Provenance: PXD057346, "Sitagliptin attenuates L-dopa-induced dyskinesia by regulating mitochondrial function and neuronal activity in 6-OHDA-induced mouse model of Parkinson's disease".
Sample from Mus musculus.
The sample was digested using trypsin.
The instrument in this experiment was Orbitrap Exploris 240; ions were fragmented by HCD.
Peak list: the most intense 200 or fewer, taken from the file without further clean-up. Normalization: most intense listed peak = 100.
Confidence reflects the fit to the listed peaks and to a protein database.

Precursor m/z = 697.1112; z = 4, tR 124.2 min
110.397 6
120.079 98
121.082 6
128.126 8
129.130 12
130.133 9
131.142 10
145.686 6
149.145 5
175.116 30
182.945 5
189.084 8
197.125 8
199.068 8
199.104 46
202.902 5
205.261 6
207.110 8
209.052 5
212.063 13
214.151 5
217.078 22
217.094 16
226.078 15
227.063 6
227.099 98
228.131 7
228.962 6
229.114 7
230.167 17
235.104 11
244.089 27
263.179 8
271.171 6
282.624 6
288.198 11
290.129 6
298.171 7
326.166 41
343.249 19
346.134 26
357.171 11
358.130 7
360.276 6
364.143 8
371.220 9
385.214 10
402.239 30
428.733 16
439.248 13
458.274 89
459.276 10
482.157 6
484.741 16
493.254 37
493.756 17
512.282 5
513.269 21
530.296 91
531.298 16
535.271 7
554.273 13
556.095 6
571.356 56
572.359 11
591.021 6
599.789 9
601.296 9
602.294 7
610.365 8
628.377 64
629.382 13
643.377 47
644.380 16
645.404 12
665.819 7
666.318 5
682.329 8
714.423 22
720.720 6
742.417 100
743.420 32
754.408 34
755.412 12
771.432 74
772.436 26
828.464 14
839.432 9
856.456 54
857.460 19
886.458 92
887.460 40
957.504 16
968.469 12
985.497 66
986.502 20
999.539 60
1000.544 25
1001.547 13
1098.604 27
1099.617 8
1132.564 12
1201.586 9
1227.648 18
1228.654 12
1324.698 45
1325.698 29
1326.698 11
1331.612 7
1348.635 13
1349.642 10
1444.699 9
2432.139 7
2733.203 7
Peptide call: [TMT6plex]-LDLGNNEFSELPEVLDQIQNLR
Confidence: high
Chemical formula: C119[13C]4H198N31[15N]O41
Backbone bonds with an ion: 20 of 21
Protein: Leucine-rich repeat-containing protein 7 (Lrrc7, Q80TE7)
Precursor neutral mass: 2784.416 Da
What each peak is: y1 (175.12), y2 (288.20), y3 (402.24), y4 (530.30), y5 (643.38), y6 (771.43), y7 (886.46), y8 (999.54), y9 (1098.60), y10 (1227.65), y11 (1324.70), b1 (343.25), b2 (458.27), b3 (571.36), b4 (628.38), b5 (742.42), b6 (856.46), b7 (985.50), b8 (1132.56), b10 (1348.64), y2-NH3 (271.17), y3-NH3 (385.21), y4-H2O (512.28), y4-NH3 (513.27), y6-NH3 (754.41), b4-H2O (610.37), b6-NH3 (839.43), b7-NH3 (968.47), b9-H2O (1201.59), b10-NH3 (1331.61), b11-NH3 (1444.70), a5 (714.42), a6 (828.46), a7 (957.50), int. SE-CO (189.08), int. SE-H2O (199.07), int. PE-CO (199.10), int. FS-CO (207.11), int. SE (217.08), int. FS-H2O (217.09), int. NE-H2O (226.08), int. PE (227.10), int. NL (228.13), int. DL (229.11), int. FS (235.10), int. NE (244.09), int. PEV (326.17), int. EFS-H2O (346.13), int. LDQ (357.17), int. NNE (358.13), int. EFS (364.14), int. LPEV (439.25), int. PEVLD (554.27), int. PEVLDQ (682.33), F immonium (120.08), whole tag (230.17), reporter ion (128.13), reporter ion (129.13), reporter ion (130.13), reporter ion (131.14), F immonium isotope (121.08), b2 isotope (459.28), y4 isotope (531.30), b3 isotope (572.36), b4 isotope (629.38), y5 isotope (644.38), b5 isotope (743.42), y6-NH3 isotope (755.41), y6 isotope (772.44), b6 isotope (857.46), y7 isotope (887.46), b7 isotope (986.50), y8 isotope (1000.54), y8 2nd isotope (1001.55), y9 isotope (1099.62), y10 isotope (1228.65), y11 isotope (1325.70), y11 2nd isotope (1326.70), b10 isotope (1349.64)